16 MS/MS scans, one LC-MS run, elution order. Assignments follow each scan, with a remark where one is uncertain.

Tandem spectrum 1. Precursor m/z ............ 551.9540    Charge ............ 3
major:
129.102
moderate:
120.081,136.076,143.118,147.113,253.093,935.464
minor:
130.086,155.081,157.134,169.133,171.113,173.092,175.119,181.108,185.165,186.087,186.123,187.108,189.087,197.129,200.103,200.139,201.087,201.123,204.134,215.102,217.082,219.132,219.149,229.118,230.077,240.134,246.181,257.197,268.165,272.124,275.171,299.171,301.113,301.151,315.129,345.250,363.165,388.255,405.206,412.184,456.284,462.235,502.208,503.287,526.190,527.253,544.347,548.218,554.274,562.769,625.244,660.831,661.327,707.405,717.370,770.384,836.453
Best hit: VFKEEGQEYAQVVK
P(correct): 0.90
Marked peaks: 120.081 (immonium F), 129.102 (y1-H2O), 130.086 (y1-NH3), 136.076 (immonium Y), 147.113 (y1), 219.149 (a2), 246.181 (y2), 299.171 (internal-AQV), 315.129 (internal-EGQ), 345.250 (y3), 363.165 (internal-YAQ), 456.284 (y4-NH3), 462.235 (internal-YAQV), 544.347 (y5), 707.405 (y6), 836.453 (y7)

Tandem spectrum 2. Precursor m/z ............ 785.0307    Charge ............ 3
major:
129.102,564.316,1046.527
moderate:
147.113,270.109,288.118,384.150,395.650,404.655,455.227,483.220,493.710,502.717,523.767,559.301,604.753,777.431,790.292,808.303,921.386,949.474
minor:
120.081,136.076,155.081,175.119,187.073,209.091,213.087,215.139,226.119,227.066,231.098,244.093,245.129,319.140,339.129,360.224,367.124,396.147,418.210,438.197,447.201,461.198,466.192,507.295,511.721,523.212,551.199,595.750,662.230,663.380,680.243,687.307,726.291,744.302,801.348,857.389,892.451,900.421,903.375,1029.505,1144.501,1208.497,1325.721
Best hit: EM[+15.9949]HHEQLTEGVPGDNVGFNVK
P(correct): 0.98
Marked peaks: 120.081 (immonium F), 129.102 (y1-H2O), 147.113 (y1), 155.081 (internal-PG), 187.073 (internal-EG), 213.087 (b2-CH4SO), 215.139 (internal-LT), 231.098 (internal-TE), 270.109 (internal-PGD), 288.118 (internal-TEG), 319.140 (internal-GFN), 360.224 (y3), 384.150 (internal-PGDN), 395.650 (b6-H2O++), 404.655 (b6++), 418.210 (internal-NVGF), 461.198 (b7++), 483.220 (internal-PGDNV), 502.717 (b8-H2O++), 507.295 (y4), 511.721 (b8++), 523.212 (a4), 523.767 (y10++), 551.199 (b4), 564.316 (y5), 595.750 (b10-H2O++), 604.753 (b10++), 662.230 (b5-H2O), 663.380 (y6), 680.243 (b5), 744.302 (b6-CH4SO), 777.431 (y7), 790.292 (b6-H2O), 808.303 (b6), 857.389 (b7-CH4SO), 892.451 (y8), 903.375 (b7-H2O), 921.386 (b7), 949.474 (y9), 1029.505 (y10-NH3), 1046.527 (y10), 1144.501 (b10-CH4SO), 1208.497 (b10)

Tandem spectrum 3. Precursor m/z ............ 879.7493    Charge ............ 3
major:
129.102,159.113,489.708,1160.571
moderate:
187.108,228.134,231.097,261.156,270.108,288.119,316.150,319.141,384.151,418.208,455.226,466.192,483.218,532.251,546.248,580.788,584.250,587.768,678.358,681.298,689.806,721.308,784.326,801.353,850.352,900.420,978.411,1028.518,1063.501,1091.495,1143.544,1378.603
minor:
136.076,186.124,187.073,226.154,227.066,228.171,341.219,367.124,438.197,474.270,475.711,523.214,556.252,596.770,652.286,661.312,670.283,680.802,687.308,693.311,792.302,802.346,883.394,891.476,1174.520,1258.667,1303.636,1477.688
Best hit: SVEMHHEQLTEGVPGDNVGFNVKN
P(correct): 0.99
Marked peaks: 159.113 (a2), 187.073 (internal-EG), 187.108 (b2), 228.171 (internal-VK), 231.097 (internal-TE), 261.156 (y2), 270.108 (internal-PGD), 288.119 (internal-TEG), 316.150 (b3), 319.141 (internal-GFN), 384.151 (internal-PGDN), 418.208 (internal-NVGF), 474.270 (y4), 483.218 (internal-PGDNV), 489.708 (b8++), 546.248 (b9++), 556.252 (a5), 580.788 (y11++), 584.250 (b5), 587.768 (b10-H2O++), 596.770 (b10++), 652.286 (b11-H2O++), 678.358 (y6), 680.802 (b12-H2O++), 681.298 (b12-NH3++), 689.806 (b12++), 693.311 (a6), 721.308 (b6), 850.352 (b7), 891.476 (y8), 978.411 (b8), 1063.501 (a9), 1091.495 (b9), 1143.544 (y11-NH3), 1160.571 (y11), 1174.520 (b10-H2O), 1378.603 (b12)

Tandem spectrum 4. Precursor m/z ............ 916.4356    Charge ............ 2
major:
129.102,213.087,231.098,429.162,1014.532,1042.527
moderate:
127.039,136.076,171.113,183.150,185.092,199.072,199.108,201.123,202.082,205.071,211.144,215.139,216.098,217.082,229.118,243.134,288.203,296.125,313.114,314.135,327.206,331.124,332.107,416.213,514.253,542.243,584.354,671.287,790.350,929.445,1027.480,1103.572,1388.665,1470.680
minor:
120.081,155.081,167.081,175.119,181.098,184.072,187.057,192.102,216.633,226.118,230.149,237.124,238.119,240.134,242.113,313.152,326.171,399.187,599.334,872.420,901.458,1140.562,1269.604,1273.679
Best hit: GGSEIGTNRGLPSEDLET
P(correct): 0.90
Marked peaks: 184.072 (b3-H2O), 202.082 (b3), 231.098 (y2-H2O), 296.125 (internal-PSE-H2O), 313.114 (b4-H2O), 314.135 (internal-PSE), 331.124 (b4), 332.107 (internal-SED), 429.162 (internal-PSED), 542.243 (internal-PSEDL), 671.287 (internal-PSEDLE), 790.350 (y7), 872.420 (b9), 929.445 (b10), 1014.532 (a11), 1042.527 (b11), 1388.665 (y13), 1470.680 (b15)

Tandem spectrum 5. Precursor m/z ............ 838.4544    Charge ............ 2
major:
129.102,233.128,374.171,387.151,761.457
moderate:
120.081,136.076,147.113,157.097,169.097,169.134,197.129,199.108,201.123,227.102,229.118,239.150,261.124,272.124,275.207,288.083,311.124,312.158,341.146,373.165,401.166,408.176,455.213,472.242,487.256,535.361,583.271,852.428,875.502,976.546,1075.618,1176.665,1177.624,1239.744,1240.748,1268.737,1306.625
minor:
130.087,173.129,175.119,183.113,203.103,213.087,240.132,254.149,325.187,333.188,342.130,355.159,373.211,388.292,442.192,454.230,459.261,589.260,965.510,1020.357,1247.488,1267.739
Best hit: VGDDLTVTNPEFIKK
P(correct): 0.90
Marked peaks: 120.081 (immonium F), 129.102 (a2), 130.087 (y1-NH3), 147.113 (y1), 157.097 (b2), 272.124 (b3), 275.207 (y2), 288.083 (internal-GDD), 341.146 (internal-NPE), 374.171 (internal-PEF), 387.151 (b4), 388.292 (y3), 401.166 (internal-GDDL), 442.192 (internal-TNPE), 487.256 (internal-PEFI), 535.361 (y4), 583.271 (b6-H2O), 761.457 (y6), 875.502 (y7), 976.546 (y8), 1075.618 (y9), 1176.665 (y10)

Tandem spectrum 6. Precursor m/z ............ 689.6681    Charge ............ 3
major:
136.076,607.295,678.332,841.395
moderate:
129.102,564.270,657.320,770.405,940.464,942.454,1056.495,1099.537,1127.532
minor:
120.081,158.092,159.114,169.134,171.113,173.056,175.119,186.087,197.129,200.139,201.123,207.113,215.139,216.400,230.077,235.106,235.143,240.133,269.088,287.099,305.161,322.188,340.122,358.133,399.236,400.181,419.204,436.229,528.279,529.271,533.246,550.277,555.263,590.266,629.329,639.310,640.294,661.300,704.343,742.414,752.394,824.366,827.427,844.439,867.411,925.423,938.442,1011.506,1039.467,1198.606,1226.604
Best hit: RIEEELGDNAVYAGNNFR
P(correct): 0.99
Marked peaks: 120.081 (immonium F), 136.076 (immonium Y), 158.092 (y1-NH3), 171.113 (internal-LG), 173.056 (internal-GD), 175.119 (y1), 186.087 (internal-NA), 207.113 (internal-YA-CO), 230.077 (internal-DN), 235.106 (internal-YA), 287.099 (internal-GDN), 305.161 (y2-NH3), 322.188 (y2), 358.133 (internal-GDNA), 399.236 (b3), 400.181 (internal-LGDN), 419.204 (y3-NH3), 436.229 (y3), 528.279 (b4), 533.246 (y4-NH3), 550.277 (y4), 555.263 (b10-H2O++), 564.270 (b10++), 590.266 (y5-NH3), 607.295 (y5), 629.329 (a5), 639.310 (b5-H2O), 640.294 (b5-NH3), 657.320 (b5), 661.300 (y6-NH3), 678.332 (y6), 742.414 (a6), 752.394 (b6-H2O), 770.405 (b6), 824.366 (y7-NH3), 827.427 (b7), 841.395 (y7), 925.423 (b8-NH3), 940.464 (y8), 942.454 (b8), 1011.506 (y9), 1039.467 (b9-NH3), 1056.495 (b9), 1099.537 (a10), 1127.532 (b10), 1198.606 (a11), 1226.604 (b11)

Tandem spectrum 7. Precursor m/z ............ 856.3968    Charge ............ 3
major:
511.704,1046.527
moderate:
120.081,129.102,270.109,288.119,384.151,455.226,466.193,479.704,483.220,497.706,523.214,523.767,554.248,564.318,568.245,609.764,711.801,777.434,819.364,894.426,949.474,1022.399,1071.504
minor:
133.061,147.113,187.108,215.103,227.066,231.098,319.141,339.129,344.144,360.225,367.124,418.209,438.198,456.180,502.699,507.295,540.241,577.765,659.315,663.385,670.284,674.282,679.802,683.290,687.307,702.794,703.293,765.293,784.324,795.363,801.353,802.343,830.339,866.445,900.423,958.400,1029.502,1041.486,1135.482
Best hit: [+27.9949]-SVEM[+15.9949]HHEQLTEGVPGDNVGFNVK
P(correct): 0.75
Not ruled out: something unlisted (prob. 0.25)
Marked peaks: 120.081 (immonium F), 129.102 (y1-H2O), 147.113 (y1), 187.108 (a2), 215.103 (b2), 231.098 (internal-TE), 270.109 (internal-PGD), 288.119 (internal-TEG), 319.141 (internal-GFN), 344.144 (b3), 360.225 (y3), 384.151 (internal-PGDN), 418.209 (internal-NVGF), 483.220 (internal-PGDNV), 502.699 (b8-H2O++), 507.295 (y4), 511.704 (b8++), 523.767 (y10++), 540.241 (internal-PGDNVG), 564.318 (y5), 568.245 (b9++), 609.764 (b10-H2O++), 663.385 (y6), 674.282 (b11-H2O++), 683.290 (b11++), 702.794 (b12-H2O++), 703.293 (b12-NH3++), 711.801 (b12++), 765.293 (b6), 801.353 (b14-NH3++), 830.339 (b7-CH4SO), 949.474 (y9), 958.400 (b8-CH4SO), 1022.399 (b8), 1029.502 (y10-NH3), 1046.527 (y10), 1135.482 (b9)

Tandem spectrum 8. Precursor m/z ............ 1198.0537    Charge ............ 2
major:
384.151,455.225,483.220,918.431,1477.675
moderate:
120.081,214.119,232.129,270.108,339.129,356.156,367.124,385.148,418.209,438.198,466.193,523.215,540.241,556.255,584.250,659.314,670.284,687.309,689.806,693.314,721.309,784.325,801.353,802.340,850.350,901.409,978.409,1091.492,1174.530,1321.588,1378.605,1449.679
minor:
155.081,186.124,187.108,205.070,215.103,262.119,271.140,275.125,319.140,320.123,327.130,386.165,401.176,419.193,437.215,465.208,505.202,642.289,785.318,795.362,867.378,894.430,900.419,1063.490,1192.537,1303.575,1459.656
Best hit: SVEMHHEQLTEGVPGDNVGFNV
P(correct): 0.99
Marked peaks: 120.081 (immonium F), 187.108 (b2), 214.119 (y2-H2O), 215.103 (y2-NH3), 232.129 (y2), 270.108 (internal-PGD), 271.140 (internal-NVG), 319.140 (internal-GFN), 384.151 (internal-PGDN), 386.165 (internal-GDNV), 418.209 (y4-H2O), 419.193 (y4-NH3), 483.220 (internal-PGDNV), 540.241 (internal-PGDNVG), 556.255 (a5), 584.250 (b5), 689.806 (b12++), 693.314 (a6), 721.309 (b6), 850.350 (b7), 900.419 (y9-H2O), 901.409 (y9-NH3), 918.431 (y9), 978.409 (b8), 1091.492 (b9), 1174.530 (b10-H2O), 1192.537 (b10), 1303.575 (b11-H2O), 1321.588 (b11), 1378.605 (b12), 1449.679 (a13), 1459.656 (b13-H2O), 1477.675 (b13)

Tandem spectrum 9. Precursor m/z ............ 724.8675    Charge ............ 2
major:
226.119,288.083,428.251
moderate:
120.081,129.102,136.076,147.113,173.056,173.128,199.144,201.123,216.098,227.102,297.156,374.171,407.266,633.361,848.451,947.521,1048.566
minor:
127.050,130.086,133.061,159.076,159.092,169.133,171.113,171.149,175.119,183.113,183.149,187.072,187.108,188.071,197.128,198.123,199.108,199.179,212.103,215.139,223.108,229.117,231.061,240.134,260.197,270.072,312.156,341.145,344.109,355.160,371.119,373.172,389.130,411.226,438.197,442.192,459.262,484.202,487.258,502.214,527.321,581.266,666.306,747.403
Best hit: GDDLTVTNPEFIK
P(correct): 0.99
Marked peaks: 120.081 (immonium F), 129.102 (y1-H2O), 130.086 (y1-NH3), 147.113 (y1), 173.056 (b2), 260.197 (y2), 270.072 (b3-H2O), 288.083 (b3), 341.145 (internal-NPE), 374.171 (internal-PEF), 407.266 (y3), 442.192 (internal-TNPE), 484.202 (b5-H2O), 487.258 (internal-PEFI), 502.214 (b5), 633.361 (y5), 747.403 (y6), 848.451 (y7), 947.521 (y8), 1048.566 (y9)

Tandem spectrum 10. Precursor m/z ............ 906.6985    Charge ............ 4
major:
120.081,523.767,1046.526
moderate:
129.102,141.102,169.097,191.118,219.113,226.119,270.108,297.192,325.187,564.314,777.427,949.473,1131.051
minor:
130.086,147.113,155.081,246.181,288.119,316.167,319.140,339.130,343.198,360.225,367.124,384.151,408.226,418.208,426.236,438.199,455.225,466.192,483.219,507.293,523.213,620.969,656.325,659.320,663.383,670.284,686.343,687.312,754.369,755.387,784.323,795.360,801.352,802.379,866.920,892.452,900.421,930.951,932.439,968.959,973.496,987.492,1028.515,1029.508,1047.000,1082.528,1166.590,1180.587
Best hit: FAPAGVTTEVKSVEMHHEQLTEGVPGDNVGFNVK
P(correct): 0.90
Marked peaks: 120.081 (immonium F), 129.102 (y1-H2O), 130.086 (y1-NH3), 141.102 (internal-AP-CO), 147.113 (y1), 155.081 (internal-PG), 169.097 (internal-AP), 191.118 (a2), 219.113 (b2), 226.119 (internal-PAG), 246.181 (y2), 270.108 (internal-PGD), 288.119 (internal-TEG), 316.167 (b3), 319.140 (internal-GFN), 325.187 (internal-PAGV), 343.198 (y3-NH3), 360.225 (y3), 384.151 (internal-PGDN), 418.208 (internal-NVGF), 426.236 (internal-PAGVT), 483.219 (internal-PGDNV), 507.293 (y4), 523.767 (y10++), 564.314 (y5), 663.383 (y6), 777.427 (y7), 892.452 (y8), 932.439 (y9-NH3), 949.473 (y9), 973.496 (b10), 1028.515 (y10-H2O), 1029.508 (y10-NH3), 1046.526 (y10)

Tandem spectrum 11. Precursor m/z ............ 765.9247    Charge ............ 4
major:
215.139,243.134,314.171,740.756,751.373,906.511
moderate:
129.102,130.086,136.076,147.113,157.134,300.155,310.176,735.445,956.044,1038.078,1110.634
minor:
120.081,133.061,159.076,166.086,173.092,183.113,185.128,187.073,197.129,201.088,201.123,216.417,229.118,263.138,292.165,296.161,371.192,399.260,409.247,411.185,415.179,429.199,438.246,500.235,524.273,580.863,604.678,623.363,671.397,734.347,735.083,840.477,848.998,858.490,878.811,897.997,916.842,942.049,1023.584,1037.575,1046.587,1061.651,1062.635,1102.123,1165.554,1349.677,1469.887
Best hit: LEAIDAIDPPSRPTDKPLRLPLQDVYK
P(correct): 0.90
Marked peaks: 129.102 (y1-H2O), 130.086 (y1-NH3), 136.076 (immonium Y), 147.113 (y1), 157.134 (internal-AI-CO), 159.076 (internal-DA-CO), 173.092 (internal-EA-CO), 185.128 (internal-AI), 187.073 (internal-DA), 201.088 (internal-EA), 201.123 (internal-ID-CO), 215.139 (a2), 229.118 (internal-ID), 243.134 (b2), 263.138 (internal-VY), 292.165 (y2-H2O), 296.161 (b3-H2O), 300.155 (internal-AID), 310.176 (y2), 314.171 (b3), 371.192 (internal-AIDA), 409.247 (y3), 415.179 (internal-DAID), 429.199 (internal-EAID), 438.246 (internal-PPSR), 524.273 (y4), 671.397 (y11++), 735.445 (y12++), 740.756 (y19+++), 840.477 (y22+++), 878.811 (y23+++), 1102.123 (y19-NH3++), 1110.634 (y19++), 1469.887 (y12)

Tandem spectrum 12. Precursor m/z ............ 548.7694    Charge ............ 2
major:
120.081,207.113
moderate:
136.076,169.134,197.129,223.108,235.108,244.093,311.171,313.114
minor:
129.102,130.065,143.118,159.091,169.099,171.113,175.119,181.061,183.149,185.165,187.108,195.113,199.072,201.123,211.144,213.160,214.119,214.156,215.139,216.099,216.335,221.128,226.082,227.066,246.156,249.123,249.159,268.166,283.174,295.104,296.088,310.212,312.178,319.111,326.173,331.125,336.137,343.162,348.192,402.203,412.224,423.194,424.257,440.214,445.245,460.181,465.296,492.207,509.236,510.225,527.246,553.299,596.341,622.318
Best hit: unassigned

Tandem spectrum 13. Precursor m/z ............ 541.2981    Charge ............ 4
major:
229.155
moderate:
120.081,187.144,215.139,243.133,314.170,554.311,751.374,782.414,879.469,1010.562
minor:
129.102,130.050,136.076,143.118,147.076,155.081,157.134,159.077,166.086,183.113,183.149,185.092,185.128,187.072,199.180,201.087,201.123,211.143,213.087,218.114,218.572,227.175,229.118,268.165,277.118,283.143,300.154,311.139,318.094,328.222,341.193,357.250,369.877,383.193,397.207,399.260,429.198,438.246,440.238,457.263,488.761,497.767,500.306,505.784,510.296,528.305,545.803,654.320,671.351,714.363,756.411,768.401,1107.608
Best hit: TLLEAIDAIDPPSRPTDKPL
P(correct): 0.90
Marked peaks: 157.134 (internal-AI-CO), 159.077 (internal-DA-CO), 185.092 (internal-PS), 185.128 (internal-AI), 187.072 (internal-DA), 187.144 (a2), 199.180 (internal-LL-CO), 201.087 (internal-EA), 201.123 (internal-ID-CO), 211.143 (y2-H2O), 213.087 (internal-DP), 215.139 (b2), 227.175 (internal-LL), 229.118 (internal-ID), 229.155 (y2), 243.133 (internal-LE), 300.154 (internal-AID), 314.170 (internal-LEA), 328.222 (b3), 341.193 (internal-PSR), 357.250 (y3), 369.877 (y10+++), 397.207 (internal-AIDP), 429.198 (internal-EAID), 438.246 (internal-PPSR), 457.263 (b4), 500.306 (a5), 505.784 (y9++), 510.296 (b5-H2O), 528.305 (b5), 545.803 (y10-NH3++), 554.311 (y10++), 654.320 (internal-PSRPTD), 756.411 (b7), 1010.562 (y9), 1107.608 (y10)

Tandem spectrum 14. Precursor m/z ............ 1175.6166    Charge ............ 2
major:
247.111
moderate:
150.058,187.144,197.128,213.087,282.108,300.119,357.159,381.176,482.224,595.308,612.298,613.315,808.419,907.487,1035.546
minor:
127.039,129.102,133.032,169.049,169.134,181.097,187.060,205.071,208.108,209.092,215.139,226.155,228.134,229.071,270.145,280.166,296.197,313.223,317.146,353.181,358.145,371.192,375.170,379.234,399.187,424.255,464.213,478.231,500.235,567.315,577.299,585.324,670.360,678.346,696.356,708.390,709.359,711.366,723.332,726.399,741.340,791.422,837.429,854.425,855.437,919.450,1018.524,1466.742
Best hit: TLPDSVTIIEPKEEQPVVQPM
P(correct): 0.85
Not ruled out: something unlisted (prob. 0.15)
Marked peaks: 150.058 (y1), 187.144 (a2), 197.128 (b2-H2O), 215.139 (b2), 247.111 (y2), 282.108 (internal-PDS-H2O), 296.197 (internal-PVV), 300.119 (internal-PDS), 357.159 (y3-H2O), 358.145 (y3-NH3), 375.170 (y3), 399.187 (internal-PDSV), 424.255 (internal-QPVV), 500.235 (internal-PDSVT), 585.324 (a6), 595.308 (b6-H2O), 612.298 (internal-PKEEQ), 613.315 (b6), 670.360 (y6), 696.356 (b7-H2O)

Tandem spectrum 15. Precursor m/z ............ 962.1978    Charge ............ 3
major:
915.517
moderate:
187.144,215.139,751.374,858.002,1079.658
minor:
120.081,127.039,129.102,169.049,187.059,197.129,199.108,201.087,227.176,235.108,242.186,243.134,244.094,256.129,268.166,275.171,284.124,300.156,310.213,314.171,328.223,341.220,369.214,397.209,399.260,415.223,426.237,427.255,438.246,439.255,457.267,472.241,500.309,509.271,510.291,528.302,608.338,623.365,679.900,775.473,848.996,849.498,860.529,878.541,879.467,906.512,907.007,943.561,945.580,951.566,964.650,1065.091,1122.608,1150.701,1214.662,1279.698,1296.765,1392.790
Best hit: TLLEAIDAIDPPSRPTDKPLRLPLQD
P(correct): 0.90
Marked peaks: 187.144 (a2), 197.129 (b2-H2O), 199.108 (internal-PT), 201.087 (internal-EA), 215.139 (b2), 227.176 (internal-LL), 243.134 (internal-LE), 244.094 (y2-H2O), 300.156 (internal-AID), 310.213 (b3-H2O), 314.171 (internal-LEA), 328.223 (b3), 397.209 (internal-AIDP), 427.255 (internal-LLEA), 438.246 (internal-PPSR), 439.255 (b4-H2O), 457.267 (b4), 472.241 (y4), 500.309 (a5), 510.291 (b5-H2O), 528.302 (b5), 906.512 (y16-H2O++), 907.007 (y16-NH3++), 915.517 (y16++), 951.566 (y8), 1065.091 (y19++), 1079.658 (y9), 1122.608 (y20++), 1214.662 (y22++), 1392.790 (y12)

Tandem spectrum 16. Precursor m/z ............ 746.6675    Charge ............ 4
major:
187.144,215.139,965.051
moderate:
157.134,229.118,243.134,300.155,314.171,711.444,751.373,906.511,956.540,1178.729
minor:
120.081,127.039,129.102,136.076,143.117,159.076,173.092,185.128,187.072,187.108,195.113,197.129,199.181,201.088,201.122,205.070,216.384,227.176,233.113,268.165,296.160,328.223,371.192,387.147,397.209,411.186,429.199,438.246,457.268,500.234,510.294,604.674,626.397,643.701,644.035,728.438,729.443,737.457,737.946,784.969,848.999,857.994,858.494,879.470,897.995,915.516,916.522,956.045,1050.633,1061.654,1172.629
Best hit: TLLEAIDAIDPPSRPTDKPLRLPLQDV
P(correct): 0.90
Marked peaks: 157.134 (internal-AI-CO), 159.076 (internal-DA-CO), 173.092 (internal-EA-CO), 185.128 (internal-AI), 187.072 (internal-DA), 187.144 (a2), 195.113 (internal-PP), 197.129 (b2-H2O), 199.181 (internal-LL-CO), 201.088 (internal-EA), 201.122 (internal-ID-CO), 215.139 (b2), 227.176 (internal-LL), 229.118 (internal-ID), 233.113 (y2), 243.134 (internal-LE), 296.160 (internal-LEA-H2O), 300.155 (internal-AID), 314.171 (internal-LEA), 328.223 (b3), 371.192 (internal-AIDA), 397.209 (internal-AIDP), 429.199 (internal-EAID), 438.246 (internal-PPSR), 457.268 (b4), 510.294 (b5-H2O), 643.701 (y17+++), 644.035 (y17+++ isotope), 916.522 (y16++), 956.045 (y17-H2O++), 956.540 (y17-NH3++), 965.051 (y17++), 1050.633 (y9), 1178.729 (y10)

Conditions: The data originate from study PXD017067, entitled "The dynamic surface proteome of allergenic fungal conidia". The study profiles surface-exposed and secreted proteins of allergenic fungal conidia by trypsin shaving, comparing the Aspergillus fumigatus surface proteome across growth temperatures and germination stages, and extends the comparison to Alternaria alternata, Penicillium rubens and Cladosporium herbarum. Recorded for this sample: organism: Alternaria alternata; material: resting conidia. The peptides result from digestion with trypsin. Mass spectrometer used: Q Exactive.